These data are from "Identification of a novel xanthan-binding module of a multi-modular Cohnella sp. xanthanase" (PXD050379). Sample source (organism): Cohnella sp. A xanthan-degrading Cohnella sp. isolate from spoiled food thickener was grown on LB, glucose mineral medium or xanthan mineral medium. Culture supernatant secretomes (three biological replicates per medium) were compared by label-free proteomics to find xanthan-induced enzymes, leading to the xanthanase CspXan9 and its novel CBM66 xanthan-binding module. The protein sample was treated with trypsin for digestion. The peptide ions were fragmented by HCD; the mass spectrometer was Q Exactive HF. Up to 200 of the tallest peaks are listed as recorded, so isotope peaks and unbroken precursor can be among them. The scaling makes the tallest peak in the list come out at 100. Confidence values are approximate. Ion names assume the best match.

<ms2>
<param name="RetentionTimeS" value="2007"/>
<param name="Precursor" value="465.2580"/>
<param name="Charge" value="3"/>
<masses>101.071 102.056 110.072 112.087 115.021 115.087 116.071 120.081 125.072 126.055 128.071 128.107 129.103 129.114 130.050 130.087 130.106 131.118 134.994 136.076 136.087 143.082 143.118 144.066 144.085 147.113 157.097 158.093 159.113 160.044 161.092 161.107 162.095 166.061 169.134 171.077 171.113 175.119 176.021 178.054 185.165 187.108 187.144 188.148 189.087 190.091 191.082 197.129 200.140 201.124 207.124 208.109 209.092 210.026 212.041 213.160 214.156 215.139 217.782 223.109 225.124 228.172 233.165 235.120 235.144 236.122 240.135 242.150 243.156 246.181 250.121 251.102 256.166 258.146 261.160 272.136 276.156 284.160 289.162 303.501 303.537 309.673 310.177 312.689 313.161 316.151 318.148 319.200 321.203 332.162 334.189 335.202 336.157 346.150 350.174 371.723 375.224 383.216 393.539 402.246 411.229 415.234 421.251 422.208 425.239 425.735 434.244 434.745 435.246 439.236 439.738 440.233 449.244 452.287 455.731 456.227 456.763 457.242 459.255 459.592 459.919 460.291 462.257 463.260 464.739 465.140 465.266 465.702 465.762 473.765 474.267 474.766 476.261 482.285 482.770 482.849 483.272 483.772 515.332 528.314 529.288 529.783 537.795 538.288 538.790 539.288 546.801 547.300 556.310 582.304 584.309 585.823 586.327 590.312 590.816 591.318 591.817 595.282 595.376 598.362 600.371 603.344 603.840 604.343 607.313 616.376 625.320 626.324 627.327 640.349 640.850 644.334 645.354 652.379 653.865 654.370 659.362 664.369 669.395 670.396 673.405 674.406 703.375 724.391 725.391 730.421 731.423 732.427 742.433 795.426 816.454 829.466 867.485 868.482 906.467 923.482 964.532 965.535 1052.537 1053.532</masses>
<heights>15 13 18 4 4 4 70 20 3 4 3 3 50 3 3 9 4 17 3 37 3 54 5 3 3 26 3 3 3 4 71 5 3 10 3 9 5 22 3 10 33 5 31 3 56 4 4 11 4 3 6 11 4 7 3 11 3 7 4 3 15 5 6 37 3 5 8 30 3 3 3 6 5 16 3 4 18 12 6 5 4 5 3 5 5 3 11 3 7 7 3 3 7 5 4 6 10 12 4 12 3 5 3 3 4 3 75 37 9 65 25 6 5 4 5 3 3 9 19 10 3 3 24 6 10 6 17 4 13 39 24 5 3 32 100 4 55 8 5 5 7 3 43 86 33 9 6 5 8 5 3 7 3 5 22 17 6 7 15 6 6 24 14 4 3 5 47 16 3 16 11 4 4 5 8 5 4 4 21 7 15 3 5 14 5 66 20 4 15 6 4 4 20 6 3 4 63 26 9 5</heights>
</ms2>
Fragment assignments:
175.119  y1 +R
289.162  y2 +N
402.246  y3 +I
515.332  y4 +L
616.376  y5 +T
673.405  y6 +G
730.421  y7 +G
867.485  y8 +H
434.244  y8++
964.532  y9 +P
482.770  y9++
546.801  y10++ +Q
603.344  y11++ +I
653.865  y12++ +T
189.087  b2 +ST
158.093  y1-NH3
272.136  y2-NH3
598.362  y5-H2O
425.239  y8-H2O++
425.735  y8-NH3++
473.765  y9-H2O++
537.795  y10-H2O++
538.288  y10-NH3++
645.354  y12-NH3++
171.077  b2-H2O
284.160  b3-H2O
161.092  a2
459.255  parent-H2O+++
187.144  internal TI-CO
197.129  internal TI-H2O
207.124  internal PH-CO
214.156  internal IQ-CO
215.139  internal TI
235.120  internal PH
242.150  internal IQ
476.261  internal IQPH
101.071  imm. Q
110.072  imm. H
112.087  imm. R-NH3
129.114  imm. R
162.095  a2 isotope
188.148  internal TI-CO isotope
190.091  b2 isotope
236.122  internal PH isotope
243.156  internal IQ isotope
434.745  y8++ isotope
435.246  y8++ 2nd isotope
459.592  parent-H2O+++ isotope
474.267  y9-H2O++ isotope
474.766  y9-H2O++ 2nd isotope
483.272  y9++ isotope
483.772  y9++ 2nd isotope
538.790  y10-NH3++ isotope
539.288  y10-NH3++ 2nd isotope
547.300  y10++ isotope
603.840  y11++ isotope
604.343  y11++ 2nd isotope
654.370  y12++ isotope
674.406  y6 isotope
731.423  y7 isotope
732.427  y7 2nd isotope
868.482  y8 isotope
965.535  y9 isotope
Rank 1: STIQPHGGTLINR - firm, 99%
Modified residues: none | Elemental formula: C59H100N20O19 | Calculated monoisotopic mass: 1392.7474 Da | Matched intensity: 49% | Backbone bonds with an ion: 12 of 12 | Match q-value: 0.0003 | Protein match: Sulfate adenylyltransferase (sat, A0ABT6T9I5) | Location: 2-14 | Residues whose order the peaks leave open: none
Likely interfering peptide: LVKEQAVYSVEK (3+, m/z 464.93): y1 147.113, b2 213.160, y2 276.156, y3 375.224, y4 462.257, y5 625.320, b6 669.395, y6 724.391, y7 795.426, y8 923.482